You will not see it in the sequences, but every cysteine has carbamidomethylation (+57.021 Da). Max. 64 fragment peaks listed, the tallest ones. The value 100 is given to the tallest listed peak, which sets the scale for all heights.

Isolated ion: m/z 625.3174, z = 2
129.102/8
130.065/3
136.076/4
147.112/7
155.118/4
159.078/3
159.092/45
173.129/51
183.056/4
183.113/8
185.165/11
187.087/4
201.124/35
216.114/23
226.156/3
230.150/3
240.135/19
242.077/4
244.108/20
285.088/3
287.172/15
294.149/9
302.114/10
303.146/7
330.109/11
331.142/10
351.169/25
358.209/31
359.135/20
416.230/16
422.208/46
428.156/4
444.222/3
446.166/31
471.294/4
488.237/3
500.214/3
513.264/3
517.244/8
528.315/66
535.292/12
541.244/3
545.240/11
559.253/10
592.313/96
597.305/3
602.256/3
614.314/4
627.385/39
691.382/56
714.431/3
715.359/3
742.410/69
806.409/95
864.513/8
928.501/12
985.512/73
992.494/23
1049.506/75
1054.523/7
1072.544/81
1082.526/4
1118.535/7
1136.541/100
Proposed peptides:
1. ISGWDVGIAGM(ox)K (prob. 99%)
Calculated mass: 1248.6173 Da; Matched intensity: 90%; Bond coverage: 11 of 11; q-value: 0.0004; Observed mass: 1248.620 Da; Cleavage: one end was not made by the enzyme; Order not shown by the fragments: none
Peak identities:
* 1136.54 = y11
* 592.31 = y6
* 806.41 = y8
* 1072.54 = y11-CH4SO
* 1049.51 = y10
* 985.51 = y10-CH4SO
* 742.41 = y8-CH4SO
* 528.32 = y6-CH4SO
* 691.38 = y7
* 173.13 = a2
* 422.21 = y4
* 159.09 = immonium W
* 627.39 = y7-CH4SO
* 201.12 = b2
* 358.21 = y4-CH4SO
* 446.17 = SGWD internal
* 351.17 = y3
* 992.49 = y9
* 216.11 = GW-CO internal
* 359.14 = GWD internal
* 244.11 = GW internal
* 240.14 = b3-H2O
* 416.23 = a4
* 287.17 = y3-CH4SO
* 535.29 = y5
* 302.11 = WD internal
* 331.14 = SGW internal
* 559.25 = b5
* 294.15 = y2
* 183.11 = b2-H2O
* 129.10 = y1-H2O
* 147.11 = y1
* 1118.54 = y11-H2O
* 471.29 = y5-CH4SO
* 230.15 = a3
* 488.24 = y9-NH3 2+
* 541.24 = b5-H2O
* 444.22 = b4

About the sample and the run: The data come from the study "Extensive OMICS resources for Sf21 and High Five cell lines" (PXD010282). The study covers Spodoptera frugiperda and Trichoplusia ni. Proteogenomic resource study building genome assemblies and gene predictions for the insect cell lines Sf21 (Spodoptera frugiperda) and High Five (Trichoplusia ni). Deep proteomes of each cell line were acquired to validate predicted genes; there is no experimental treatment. The sample: strain: High Five; material: cells; extract: tryptic peptides, high pH reversed-phase prefractionated; method: MaxQuant Andromeda peak list, HCD FTMS. The enzyme used for digestion was trypsin. Fragments with a clear isotope pattern were recalculated as singly charged ions.